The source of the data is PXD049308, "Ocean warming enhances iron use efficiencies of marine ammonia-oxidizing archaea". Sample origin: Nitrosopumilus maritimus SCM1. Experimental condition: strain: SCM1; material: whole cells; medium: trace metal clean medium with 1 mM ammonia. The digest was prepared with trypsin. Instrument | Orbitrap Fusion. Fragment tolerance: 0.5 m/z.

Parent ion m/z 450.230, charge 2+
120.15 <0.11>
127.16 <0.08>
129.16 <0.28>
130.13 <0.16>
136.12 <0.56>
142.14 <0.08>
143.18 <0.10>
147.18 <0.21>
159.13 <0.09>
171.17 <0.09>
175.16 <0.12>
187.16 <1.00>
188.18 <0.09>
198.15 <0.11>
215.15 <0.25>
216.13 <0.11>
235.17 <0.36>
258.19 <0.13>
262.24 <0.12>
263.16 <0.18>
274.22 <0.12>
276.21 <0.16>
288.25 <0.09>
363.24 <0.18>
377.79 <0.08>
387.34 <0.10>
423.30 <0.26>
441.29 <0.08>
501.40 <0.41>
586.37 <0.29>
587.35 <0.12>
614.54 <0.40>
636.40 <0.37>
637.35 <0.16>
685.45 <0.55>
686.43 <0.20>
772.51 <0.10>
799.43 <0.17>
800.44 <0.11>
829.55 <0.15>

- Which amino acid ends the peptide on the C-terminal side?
  Lysine, written K.

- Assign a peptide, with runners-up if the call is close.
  {"DVVYFEK": "99%"}

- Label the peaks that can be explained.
  immonium F 120.15
y1-H2O 129.16
immonium Y 136.12
y1 147.18
a2 187.16
b2 215.15
y2-H2O 258.19
y2 276.21
y3 423.30
prec-H2O++ 441.29
y4 586.37
y4 M+1 587.35
y5 685.45
y5 M+1 686.43